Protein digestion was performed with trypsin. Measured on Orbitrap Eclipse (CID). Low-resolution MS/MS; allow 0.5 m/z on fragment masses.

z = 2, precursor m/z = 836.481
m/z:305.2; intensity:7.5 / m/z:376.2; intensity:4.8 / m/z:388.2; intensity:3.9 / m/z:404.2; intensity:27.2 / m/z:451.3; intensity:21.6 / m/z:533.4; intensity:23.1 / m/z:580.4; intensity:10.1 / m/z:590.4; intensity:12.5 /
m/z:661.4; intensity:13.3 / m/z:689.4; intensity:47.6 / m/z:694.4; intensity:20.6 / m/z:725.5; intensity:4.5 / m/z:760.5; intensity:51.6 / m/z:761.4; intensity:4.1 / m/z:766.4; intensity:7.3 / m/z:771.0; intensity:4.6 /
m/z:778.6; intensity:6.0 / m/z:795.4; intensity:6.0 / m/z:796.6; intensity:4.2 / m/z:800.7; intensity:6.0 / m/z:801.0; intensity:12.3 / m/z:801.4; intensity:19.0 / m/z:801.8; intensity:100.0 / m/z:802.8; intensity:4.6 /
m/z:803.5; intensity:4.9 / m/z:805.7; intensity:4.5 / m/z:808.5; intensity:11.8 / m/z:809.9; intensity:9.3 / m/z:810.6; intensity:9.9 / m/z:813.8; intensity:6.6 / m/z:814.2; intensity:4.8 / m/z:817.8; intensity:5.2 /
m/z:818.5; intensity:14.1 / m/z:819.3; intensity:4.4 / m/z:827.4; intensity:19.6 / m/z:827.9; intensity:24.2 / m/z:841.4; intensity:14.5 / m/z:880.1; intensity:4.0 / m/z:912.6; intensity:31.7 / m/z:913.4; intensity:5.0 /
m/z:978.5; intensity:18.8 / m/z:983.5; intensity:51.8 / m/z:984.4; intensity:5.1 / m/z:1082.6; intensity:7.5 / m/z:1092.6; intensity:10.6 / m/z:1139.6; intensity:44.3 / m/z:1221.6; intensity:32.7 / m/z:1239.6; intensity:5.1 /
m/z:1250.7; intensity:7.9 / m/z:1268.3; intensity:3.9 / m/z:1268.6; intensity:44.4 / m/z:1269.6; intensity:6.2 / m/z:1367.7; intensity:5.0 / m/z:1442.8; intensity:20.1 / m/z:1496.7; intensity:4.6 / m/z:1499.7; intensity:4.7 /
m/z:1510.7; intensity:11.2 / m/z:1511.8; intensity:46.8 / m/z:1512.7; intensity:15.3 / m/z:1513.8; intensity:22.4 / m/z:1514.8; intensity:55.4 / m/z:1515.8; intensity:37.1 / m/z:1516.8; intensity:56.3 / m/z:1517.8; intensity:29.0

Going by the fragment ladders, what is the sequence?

Converting the precursor at m/z 836.481 (2+) to neutral mass gives 1670.947 Da.

y ladder from the C-terminus, baseline water + proton = 19.018:
y1 451.3: +432.3 = K(+304.21)
y2 580.4: +129.1 = E
y3 694.4: +114.0 = N
y4 841.4: +147.0 = F
y5 912.6: +71.2 = A
y6 983.5: +70.9 = A
y7 1082.6: +99.1 = V
y8 1139.6: +57.0 = G
y9 1268.6: +129.0 = E
Difference between MH+ and the last y ion: 403.4 = V with the terminal +304.21

b ions: N-terminus first, starting mass one proton (1.007):
b1 404.2: +403.2 = V with the terminal +304.21
b2 533.4: +129.2 = E
b3 590.4: +57.0 = G
b4 689.4: +99.0 = V
b5 760.5: +71.1 = A
b7 978.5: +218.0 = a gap that may be A + F, or A + M(+15.99), or M + S (this step gives no order)
b8 1092.6: +114.1 = N
b9 1221.6: +129.0 = E
Gap from the last b ion to MH+ - H2O: 432.3 = K(+304.21)

Calculated mass 1670.949 Da; matched peptide (+304.21)-VEGVAAFNEK(+304.21).

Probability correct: 0.99
Fragment assignments: y1 at 451.3; y2 at 580.4; y3 at 694.4; y4 at 841.4; y5 at 912.6; y6 at 983.5; y7 at 1082.6; y8 at 1139.6; y9 at 1268.6; b1 at 404.2; b2 at 533.4; b3 at 590.4; b4 at 689.4; b5 at 760.5; b7 at 978.5; b8 at 1092.6; b9 at 1221.6; y9-H2O at 1250.7; a1 at 376.2; a4 at 661.4; a6 at 803.5; parent-H2O++ at 827.4; b5 isotope at 761.4; y5 isotope at 913.4; y6 isotope at 984.4; y9 isotope at 1269.6